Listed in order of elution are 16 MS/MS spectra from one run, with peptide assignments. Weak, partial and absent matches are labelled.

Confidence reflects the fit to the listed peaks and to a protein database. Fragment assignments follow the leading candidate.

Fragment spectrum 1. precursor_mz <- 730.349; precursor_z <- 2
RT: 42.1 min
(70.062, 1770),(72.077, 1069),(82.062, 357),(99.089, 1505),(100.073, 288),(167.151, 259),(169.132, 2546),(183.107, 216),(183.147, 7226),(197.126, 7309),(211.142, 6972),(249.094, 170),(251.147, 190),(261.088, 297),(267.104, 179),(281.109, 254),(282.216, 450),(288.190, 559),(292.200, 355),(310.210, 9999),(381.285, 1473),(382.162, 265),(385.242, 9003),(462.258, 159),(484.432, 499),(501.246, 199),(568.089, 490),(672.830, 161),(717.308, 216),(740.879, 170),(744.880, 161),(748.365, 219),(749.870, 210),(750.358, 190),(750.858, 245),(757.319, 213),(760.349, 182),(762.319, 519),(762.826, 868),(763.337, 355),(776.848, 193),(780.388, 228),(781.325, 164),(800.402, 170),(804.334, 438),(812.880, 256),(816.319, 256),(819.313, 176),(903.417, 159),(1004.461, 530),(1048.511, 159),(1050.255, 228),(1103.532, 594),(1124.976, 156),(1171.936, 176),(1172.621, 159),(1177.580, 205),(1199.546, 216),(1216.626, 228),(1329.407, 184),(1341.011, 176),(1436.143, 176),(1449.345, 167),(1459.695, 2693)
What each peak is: 717.308 is y7, 804.334 is y8 +S, 903.417 is y9 +V, 1004.461 is y10 +T, 1103.532 is y11 +V, 1216.626 is y12 +I, 800.402 is b8, 1459.695 is precursor, 70.062 is imm. P
Interpretation: NEIVTVSGDADDPK, probability 90%
Molecular formula: C60H98N16O26 | Share of listed intensity explained: 10%

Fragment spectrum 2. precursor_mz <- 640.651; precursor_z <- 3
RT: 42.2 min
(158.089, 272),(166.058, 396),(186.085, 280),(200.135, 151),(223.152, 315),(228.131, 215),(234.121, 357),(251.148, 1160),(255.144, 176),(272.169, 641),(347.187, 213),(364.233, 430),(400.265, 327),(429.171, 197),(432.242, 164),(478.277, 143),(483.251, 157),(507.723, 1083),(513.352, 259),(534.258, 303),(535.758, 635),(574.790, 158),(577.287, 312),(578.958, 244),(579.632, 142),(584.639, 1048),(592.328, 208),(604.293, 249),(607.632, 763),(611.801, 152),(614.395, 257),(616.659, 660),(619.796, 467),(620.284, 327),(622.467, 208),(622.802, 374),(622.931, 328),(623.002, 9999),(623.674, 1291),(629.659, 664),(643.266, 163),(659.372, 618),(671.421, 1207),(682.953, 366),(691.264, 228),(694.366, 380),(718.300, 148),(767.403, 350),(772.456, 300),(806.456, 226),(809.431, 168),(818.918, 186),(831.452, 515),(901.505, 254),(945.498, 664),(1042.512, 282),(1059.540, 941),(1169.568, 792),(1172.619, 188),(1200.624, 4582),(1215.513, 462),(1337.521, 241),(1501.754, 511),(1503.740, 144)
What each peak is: 767.403 is y7, 483.251 is y9++ +PT, 607.632 is y17+++, 577.287 is b11++, 534.258 is b5-H2O
Interpretation: VSVEHTSTNPTGPIHMGR, probability 60% / anything else, probability 40%

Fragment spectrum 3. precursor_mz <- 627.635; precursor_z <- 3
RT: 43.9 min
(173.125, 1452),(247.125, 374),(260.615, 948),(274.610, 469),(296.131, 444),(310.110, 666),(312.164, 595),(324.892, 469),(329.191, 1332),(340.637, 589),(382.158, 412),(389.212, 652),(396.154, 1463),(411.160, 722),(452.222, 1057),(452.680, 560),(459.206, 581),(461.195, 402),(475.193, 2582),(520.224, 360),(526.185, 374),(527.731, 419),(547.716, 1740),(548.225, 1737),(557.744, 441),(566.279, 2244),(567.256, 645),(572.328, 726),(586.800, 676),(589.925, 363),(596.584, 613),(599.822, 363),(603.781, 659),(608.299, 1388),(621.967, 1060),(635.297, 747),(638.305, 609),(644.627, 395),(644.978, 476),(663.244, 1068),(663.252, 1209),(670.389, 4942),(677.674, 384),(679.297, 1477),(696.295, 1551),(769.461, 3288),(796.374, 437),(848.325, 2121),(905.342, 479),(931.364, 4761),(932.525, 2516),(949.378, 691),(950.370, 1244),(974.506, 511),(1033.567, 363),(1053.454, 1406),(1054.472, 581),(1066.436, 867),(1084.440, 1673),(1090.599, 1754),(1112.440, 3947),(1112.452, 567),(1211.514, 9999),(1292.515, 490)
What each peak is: 329.191 is y3 +GPR, 670.389 is y6 +VIE, 769.461 is y7 +V, 932.525 is y8 +Y, 1033.567 is y9 +T, 1090.599 is y10 +G, 310.110 is b3 +HGD, 411.160 is b4 +T, 548.225 is b5 +H, 274.610 is b5++, 663.252 is b6 +D, 396.154 is b7++ +Q, 848.325 is b8 +G, 949.378 is b9 +T, 475.193 is b9++, 1112.440 is b10 +Y, 1211.514 is b11 +V, 312.164 is y3-NH3, 931.364 is b9-H2O, 547.716 is b10-H2O++, 796.374 is b15-H2O++, 520.224 is a5, 1084.440 is a10, 621.967 is precursor-NH3+++
Interpretation: HGDTHDQGTYVVIEGPR, probability 99%
Molecular formula: C80H121N25O28 | Share of listed intensity explained: 63% | Source protein: S-methyl-5'-thioadenosine phosphorylase (mtnP, A0A1N5T2Q4)
Probable second peptide in the scan: SLEEVEDYRN [z=2] - 459.206 is b4, 567.256 is y4, 696.295 is y5, 1053.454 is y8

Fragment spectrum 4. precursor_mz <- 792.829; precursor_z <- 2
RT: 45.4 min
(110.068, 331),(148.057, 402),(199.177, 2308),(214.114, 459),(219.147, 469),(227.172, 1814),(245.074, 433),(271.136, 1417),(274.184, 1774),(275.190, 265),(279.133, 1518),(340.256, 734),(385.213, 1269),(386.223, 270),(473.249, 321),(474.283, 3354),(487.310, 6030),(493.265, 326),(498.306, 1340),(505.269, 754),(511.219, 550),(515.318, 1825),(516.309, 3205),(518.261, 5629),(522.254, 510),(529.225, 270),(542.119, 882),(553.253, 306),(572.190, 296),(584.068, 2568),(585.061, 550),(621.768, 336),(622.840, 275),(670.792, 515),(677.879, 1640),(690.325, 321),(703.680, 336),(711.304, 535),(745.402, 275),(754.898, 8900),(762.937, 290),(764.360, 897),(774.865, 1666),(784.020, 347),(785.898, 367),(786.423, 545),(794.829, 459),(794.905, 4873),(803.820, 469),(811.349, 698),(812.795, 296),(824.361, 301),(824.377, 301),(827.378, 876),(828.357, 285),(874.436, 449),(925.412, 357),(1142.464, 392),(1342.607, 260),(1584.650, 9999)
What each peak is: 553.253 is y4, 824.377 is y7 +AEA, 925.412 is y8 +T, 1142.464 is y10 +GC(+57.02), 670.792 is y12++ +TP, 245.074 is b2 +DE
Interpretation: DETPGC(+57.02)TAEAC(+57.02)AFR, probability 90%
Molecular formula: C63H97N19O25S2 | Share of listed intensity explained: 3%

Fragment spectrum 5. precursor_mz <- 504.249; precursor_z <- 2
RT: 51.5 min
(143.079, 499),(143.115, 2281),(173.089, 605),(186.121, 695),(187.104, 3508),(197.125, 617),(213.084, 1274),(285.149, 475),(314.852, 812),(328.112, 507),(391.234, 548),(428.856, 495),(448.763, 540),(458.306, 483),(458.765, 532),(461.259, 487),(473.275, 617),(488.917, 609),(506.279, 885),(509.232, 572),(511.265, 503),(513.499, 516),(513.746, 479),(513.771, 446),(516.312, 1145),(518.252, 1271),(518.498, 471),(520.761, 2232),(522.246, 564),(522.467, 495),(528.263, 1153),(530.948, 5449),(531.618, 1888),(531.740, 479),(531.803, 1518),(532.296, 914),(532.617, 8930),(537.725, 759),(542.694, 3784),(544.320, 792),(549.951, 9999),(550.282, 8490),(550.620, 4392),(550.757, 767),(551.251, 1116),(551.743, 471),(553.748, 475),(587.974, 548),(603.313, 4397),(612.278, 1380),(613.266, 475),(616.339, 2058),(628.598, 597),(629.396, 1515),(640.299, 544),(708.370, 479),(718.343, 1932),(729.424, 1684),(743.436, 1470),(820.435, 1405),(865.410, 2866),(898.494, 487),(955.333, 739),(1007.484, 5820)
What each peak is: 391.234 is y3 +FPK, 603.313 is y5 +PD, 718.343 is y6 +D, 865.410 is y7 +F, 143.079 is b2 +AA, 1007.484 is precursor
Interpretation: AAFDPDFPK, probability 90%
Molecular formula: C48H66N10O14 | Share of listed intensity explained: 15% | Source protein: Molybdenum cofactor biosynthesis protein A (CPM_1325, A0A1N5VD32)

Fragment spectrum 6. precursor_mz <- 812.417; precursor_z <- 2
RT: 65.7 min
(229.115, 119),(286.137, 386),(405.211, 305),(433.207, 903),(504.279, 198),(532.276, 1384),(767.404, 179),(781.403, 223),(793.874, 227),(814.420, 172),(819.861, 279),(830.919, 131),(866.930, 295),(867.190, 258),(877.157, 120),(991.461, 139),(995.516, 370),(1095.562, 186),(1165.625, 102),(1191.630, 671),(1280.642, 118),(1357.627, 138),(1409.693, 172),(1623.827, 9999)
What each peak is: 995.516 is y9, 1191.630 is y11 +VP, 229.115 is b2 +DL, 286.137 is b3 +G, 433.207 is b4 +F, 532.276 is b5 +V, 405.211 is a4, 504.279 is a5, 1623.827 is precursor
Interpretation: DLGFVPEYDITAGVK, probability 90%
Molecular formula: C75H114N16O24 | Share of listed intensity explained: 84% | Source protein: Nucleoside-diphosphate-sugar epimerase (CPM_1013, A0A1N5UJQ0)

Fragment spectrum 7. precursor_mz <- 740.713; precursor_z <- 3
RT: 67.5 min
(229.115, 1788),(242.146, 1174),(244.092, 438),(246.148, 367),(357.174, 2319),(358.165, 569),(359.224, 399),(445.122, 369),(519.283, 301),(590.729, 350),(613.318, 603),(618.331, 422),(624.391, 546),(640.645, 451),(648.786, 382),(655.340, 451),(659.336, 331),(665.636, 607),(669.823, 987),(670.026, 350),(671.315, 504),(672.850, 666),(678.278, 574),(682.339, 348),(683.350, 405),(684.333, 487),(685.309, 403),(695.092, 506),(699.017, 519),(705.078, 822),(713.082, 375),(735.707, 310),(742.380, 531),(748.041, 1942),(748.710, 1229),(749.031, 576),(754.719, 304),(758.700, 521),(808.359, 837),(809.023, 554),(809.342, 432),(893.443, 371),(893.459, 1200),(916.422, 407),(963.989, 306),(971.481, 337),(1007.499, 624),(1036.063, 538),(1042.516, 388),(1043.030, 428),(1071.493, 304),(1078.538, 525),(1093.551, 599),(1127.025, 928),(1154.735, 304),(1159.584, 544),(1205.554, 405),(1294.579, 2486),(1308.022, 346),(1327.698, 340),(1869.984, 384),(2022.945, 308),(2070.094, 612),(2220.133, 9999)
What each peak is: 893.459 is y7, 1007.499 is y8 +N, 1078.538 is y9 +A, 1327.698 is b14, 2220.133 is precursor
Interpretation: SASAGLDTVVLQANPNYWVSK, probability 60% / anything else, probability 40%

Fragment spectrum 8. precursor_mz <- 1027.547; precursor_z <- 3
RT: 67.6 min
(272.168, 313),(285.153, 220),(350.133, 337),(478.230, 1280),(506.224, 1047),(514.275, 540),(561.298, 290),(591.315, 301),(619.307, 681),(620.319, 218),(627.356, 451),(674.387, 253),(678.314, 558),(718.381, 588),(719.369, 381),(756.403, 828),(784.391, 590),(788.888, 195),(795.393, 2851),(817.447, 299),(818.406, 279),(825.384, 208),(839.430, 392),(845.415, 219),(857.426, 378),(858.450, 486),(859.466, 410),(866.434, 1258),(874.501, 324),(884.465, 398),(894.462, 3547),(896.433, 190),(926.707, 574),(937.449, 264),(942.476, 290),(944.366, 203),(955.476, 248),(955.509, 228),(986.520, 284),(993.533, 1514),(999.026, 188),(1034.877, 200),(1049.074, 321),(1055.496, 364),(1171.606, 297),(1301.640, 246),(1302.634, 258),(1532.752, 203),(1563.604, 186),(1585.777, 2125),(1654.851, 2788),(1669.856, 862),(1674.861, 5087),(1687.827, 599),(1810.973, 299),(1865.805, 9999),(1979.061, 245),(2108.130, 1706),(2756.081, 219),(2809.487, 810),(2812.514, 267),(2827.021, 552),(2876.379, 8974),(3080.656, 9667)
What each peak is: 272.168 is y2 +PR, 514.275 is y4 +NQ, 627.356 is y5 +I, 756.403 is y6 +E, 884.465 is y7 +Q, 1171.606 is y10 +SVT, 942.476 is b8, 1810.973 is b16, 955.509 is b17++ +V, 999.026 is b18++ +S, 2809.487 is b25, 866.434 is y7-H2O, 1979.061 is b18-H2O
Interpretation: VLDEKDEIISAVKPC(+57.02)IVSVTQEINQPR, probability 90%
Molecular formula: C133H226N36O45S | Share of listed intensity explained: 9% | Source protein: Electron transfer flavoprotein subunit beta (CPM_1873, A0A1N5WPW0)

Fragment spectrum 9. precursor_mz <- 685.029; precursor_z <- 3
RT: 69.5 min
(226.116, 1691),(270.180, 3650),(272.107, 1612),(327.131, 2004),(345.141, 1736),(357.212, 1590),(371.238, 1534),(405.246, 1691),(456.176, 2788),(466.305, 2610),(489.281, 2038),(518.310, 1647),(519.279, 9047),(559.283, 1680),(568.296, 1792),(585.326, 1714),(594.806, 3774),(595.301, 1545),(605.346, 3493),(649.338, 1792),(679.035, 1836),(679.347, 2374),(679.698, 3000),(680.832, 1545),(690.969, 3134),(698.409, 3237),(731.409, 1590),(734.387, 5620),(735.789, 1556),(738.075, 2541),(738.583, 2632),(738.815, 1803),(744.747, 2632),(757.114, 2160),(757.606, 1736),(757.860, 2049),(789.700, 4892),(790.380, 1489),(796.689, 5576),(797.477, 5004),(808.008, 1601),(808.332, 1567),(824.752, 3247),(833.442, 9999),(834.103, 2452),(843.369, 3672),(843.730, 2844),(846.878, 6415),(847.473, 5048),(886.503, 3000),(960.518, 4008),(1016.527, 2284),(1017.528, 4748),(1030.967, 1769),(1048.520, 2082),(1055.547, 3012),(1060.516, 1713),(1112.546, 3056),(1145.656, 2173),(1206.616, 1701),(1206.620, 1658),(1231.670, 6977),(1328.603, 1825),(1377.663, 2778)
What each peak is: 371.238 is y3 +PVR, 518.310 is y4 +F, 605.346 is y5 +S, 734.387 is y6 +E, 847.473 is y7 +I, 1206.616 is b11, 1016.527 is b9-H2O, 679.035 is precursor-H2O+++, 679.347 is precursor-NH3+++
Interpretation: IPTGIFYQNTAIESFPVR, probability 90%
Molecular formula: C96H145N23O27 | Share of listed intensity explained: 14%

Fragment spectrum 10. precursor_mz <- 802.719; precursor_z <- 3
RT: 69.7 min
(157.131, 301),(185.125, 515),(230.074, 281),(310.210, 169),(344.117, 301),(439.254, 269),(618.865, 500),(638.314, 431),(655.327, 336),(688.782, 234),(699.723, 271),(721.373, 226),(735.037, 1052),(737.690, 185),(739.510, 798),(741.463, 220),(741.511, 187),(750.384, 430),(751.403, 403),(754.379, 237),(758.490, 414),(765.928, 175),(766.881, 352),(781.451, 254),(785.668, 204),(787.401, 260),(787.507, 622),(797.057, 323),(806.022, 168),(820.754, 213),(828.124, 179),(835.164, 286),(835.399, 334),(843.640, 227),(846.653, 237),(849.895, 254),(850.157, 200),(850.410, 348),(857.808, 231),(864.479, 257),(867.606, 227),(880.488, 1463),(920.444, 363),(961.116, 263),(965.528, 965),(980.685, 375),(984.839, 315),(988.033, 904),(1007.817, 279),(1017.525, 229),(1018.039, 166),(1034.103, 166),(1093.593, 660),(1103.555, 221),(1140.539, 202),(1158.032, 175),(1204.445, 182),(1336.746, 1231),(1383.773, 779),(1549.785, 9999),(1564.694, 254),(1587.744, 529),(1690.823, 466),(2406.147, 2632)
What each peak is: 920.444 is y8, 1140.539 is y10 +GY, 1564.694 is y14, 185.125 is b2 +IA, 1103.555 is b11, 1587.744 is b15, 157.131 is a2, 797.057 is precursor-NH3+++
Interpretation: IATDSLQIFGGYGYTTDLDAER, probability 90%
Molecular formula: C106H160N26O38 | Share of listed intensity explained: 8%

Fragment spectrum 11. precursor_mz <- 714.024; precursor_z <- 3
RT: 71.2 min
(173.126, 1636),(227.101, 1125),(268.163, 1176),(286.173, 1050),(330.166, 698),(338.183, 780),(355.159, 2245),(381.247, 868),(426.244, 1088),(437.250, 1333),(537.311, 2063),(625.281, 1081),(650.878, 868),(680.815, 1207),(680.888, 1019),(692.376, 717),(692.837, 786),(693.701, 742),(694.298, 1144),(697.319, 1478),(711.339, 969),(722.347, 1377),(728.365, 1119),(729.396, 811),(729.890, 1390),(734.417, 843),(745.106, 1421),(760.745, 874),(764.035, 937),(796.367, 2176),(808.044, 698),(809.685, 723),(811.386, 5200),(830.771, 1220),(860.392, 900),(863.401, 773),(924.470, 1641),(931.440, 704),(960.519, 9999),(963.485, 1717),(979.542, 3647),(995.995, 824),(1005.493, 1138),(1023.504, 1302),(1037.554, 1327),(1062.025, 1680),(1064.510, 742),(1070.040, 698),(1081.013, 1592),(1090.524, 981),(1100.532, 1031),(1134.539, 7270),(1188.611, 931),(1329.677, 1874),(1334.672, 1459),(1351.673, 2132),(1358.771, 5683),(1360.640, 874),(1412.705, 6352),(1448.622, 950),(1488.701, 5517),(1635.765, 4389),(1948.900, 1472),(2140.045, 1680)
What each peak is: 625.281 is y5, 811.386 is y7 +SV, 924.470 is y8 +I, 1037.554 is y9 +L, 1412.705 is y12 +PDY, 330.166 is b3 +TLD, 728.365 is b7, 1329.677 is b12, 711.339 is b7-NH3, 2140.045 is precursor
Interpretation: TLDINGNPDYLISVTDFDK, probability 90%
Molecular formula: C95H146N22O34 | Share of listed intensity explained: 19% | Source protein: Nucleoside-diphosphate-sugar epimerase (CPM_1013, A0A1N5UJQ0)

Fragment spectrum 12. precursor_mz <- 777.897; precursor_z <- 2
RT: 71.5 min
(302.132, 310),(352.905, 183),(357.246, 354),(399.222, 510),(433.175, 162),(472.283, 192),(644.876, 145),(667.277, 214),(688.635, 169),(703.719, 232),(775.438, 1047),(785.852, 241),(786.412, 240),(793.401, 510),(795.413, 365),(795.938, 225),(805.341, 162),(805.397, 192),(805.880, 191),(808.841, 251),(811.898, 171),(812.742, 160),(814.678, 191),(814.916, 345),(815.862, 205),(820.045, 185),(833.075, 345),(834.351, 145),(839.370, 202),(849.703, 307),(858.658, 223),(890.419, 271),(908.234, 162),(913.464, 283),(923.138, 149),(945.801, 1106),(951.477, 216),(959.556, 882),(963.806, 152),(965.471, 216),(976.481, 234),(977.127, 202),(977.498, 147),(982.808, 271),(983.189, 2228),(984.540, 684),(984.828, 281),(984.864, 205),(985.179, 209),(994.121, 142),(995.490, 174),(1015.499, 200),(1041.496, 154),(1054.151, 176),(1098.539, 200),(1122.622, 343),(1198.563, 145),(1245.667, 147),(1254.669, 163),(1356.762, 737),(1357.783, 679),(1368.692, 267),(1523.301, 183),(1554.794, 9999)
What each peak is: 357.246 is y3 +PLK, 472.283 is y4 +D, 775.438 is y7 +GVF, 959.556 is y9 +AI, 1122.622 is y10 +Y, 1368.692 is y12 +DM, 302.132 is b3 +VSD, 433.175 is b4 +M, 667.277 is b6 +YA, 1198.563 is b11, 1554.794 is precursor
Interpretation: VSDMYAIGVFDPLK, probability 90%
Molecular formula: C72H111N15O21S | Share of listed intensity explained: 46% | Source protein: Thermosome subunit alpha (CPM_1359, A0A1N5VEY8)

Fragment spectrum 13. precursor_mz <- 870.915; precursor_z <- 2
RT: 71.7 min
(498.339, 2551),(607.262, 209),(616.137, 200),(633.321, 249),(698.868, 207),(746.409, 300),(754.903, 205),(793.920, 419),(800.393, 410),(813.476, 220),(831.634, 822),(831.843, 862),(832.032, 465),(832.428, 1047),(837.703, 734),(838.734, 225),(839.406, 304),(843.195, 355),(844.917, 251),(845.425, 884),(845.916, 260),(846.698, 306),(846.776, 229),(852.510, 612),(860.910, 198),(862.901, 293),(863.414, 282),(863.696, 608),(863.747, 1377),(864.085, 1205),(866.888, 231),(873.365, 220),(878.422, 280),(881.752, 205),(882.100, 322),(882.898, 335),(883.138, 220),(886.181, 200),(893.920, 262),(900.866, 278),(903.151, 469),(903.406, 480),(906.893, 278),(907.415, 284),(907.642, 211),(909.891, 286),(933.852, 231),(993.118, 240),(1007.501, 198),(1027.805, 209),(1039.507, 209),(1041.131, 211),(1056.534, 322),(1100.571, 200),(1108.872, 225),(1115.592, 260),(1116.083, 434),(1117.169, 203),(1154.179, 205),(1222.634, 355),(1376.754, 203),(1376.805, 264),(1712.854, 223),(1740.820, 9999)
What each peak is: 633.321 is y5, 746.409 is y6 +I, 1007.501 is y8 +NF
Interpretation: VNEEDFNFIEELSR, probability 60% / anything else, probability 40%

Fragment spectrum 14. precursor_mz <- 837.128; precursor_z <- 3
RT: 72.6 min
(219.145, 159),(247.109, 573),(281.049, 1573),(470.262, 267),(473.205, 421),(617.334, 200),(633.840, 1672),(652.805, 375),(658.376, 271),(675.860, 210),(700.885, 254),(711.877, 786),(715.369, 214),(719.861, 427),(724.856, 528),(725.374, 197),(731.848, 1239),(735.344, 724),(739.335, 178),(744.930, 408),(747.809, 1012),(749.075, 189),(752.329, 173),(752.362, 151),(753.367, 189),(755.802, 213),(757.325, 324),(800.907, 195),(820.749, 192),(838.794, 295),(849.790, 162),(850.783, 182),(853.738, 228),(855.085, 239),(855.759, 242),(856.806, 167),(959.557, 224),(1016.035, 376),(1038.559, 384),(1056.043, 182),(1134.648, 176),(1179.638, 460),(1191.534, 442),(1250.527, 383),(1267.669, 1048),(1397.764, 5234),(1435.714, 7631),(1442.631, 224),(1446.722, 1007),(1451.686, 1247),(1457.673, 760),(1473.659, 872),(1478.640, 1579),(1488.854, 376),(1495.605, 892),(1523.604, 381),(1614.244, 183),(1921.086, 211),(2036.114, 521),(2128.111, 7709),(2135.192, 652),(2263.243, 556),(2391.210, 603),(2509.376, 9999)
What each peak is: 470.262 is y4, 1134.648 is y10, 1488.854 is y13 +PEK, 744.930 is y13++, 1921.086 is y17, 2036.114 is y18 +D, 2135.192 is y19 +V, 2263.243 is y20 +Q, 752.362 is b6, 735.344 is b6-NH3, 2509.376 is precursor
Interpretation: VFQVDYGVIPEKPPLFPLPPEK, probability 90%
Molecular formula: C123H185N25O31 | Share of listed intensity explained: 24%

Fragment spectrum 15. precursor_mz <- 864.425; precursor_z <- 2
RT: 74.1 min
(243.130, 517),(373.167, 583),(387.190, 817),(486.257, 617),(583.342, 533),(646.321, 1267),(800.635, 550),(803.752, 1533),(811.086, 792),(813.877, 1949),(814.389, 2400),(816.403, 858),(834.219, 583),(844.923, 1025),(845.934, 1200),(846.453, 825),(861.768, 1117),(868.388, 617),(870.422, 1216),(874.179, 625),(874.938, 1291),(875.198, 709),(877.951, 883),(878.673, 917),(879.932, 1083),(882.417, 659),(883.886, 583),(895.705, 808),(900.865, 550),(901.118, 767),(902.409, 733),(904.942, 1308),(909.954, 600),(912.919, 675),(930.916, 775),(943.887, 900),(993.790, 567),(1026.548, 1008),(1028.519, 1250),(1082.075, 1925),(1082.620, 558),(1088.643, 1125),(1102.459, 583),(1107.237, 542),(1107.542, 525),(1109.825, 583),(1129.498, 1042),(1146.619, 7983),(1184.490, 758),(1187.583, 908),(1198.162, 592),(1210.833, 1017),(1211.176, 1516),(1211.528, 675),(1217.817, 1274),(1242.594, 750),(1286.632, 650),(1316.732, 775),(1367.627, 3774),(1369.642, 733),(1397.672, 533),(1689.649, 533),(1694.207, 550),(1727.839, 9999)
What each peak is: 1129.498 is y9, 1242.594 is y10 +I, 373.167 is b4, 486.257 is b5 +I, 1727.839 is precursor
Interpretation: SDIGIIC(+57.02)DTMTFLNK, probability 60% / anything else, probability 40%

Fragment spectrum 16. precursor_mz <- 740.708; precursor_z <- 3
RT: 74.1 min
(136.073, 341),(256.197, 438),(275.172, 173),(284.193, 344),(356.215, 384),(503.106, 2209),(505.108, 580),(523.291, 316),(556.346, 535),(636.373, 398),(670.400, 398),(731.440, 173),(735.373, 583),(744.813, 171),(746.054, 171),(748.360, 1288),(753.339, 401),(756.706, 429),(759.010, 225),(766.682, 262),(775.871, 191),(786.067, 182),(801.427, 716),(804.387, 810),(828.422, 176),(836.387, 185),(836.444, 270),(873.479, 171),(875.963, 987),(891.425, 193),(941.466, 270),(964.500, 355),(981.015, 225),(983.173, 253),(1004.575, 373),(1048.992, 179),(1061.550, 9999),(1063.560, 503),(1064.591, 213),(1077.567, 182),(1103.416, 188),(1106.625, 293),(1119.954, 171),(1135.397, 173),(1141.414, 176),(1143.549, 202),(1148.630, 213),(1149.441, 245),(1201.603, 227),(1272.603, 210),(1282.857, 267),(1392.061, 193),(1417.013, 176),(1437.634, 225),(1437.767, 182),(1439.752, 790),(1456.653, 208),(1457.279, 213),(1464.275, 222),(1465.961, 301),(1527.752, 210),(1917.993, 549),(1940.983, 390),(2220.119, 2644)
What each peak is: 275.172 is y2 +QK, 556.346 is y5 +PAI, 670.400 is y6 +N, 801.427 is y7 +M, 1077.567 is y9 +YL, 1148.630 is y10 +A, 1917.993 is y18, 941.466 is b11, 1143.549 is b13 +MA, 2220.119 is precursor
Interpretation: GGSTPAASAQLMAYLMNPAIQK, probability 90%
Molecular formula: C96H158N26O30S2 | Share of listed intensity explained: 17%

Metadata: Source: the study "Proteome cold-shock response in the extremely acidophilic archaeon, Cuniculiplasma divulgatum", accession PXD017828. The sample comes from Cuniculiplasma divulgatum. The study asks how the acidophilic archaeon Cuniculiplasma divulgatum responds to a short cold shock. Triplicate exponential cultures grown at 37 °C were split; one half was placed at 0 °C for 3 h while the other half stayed at 37 °C, and intracellular proteomes were compared by label-free quantification. The sample: strain: S5 (JCM 30642T); material: cells; medium: modified DSMZ medium 88. Proteolysis was carried out with trypsin.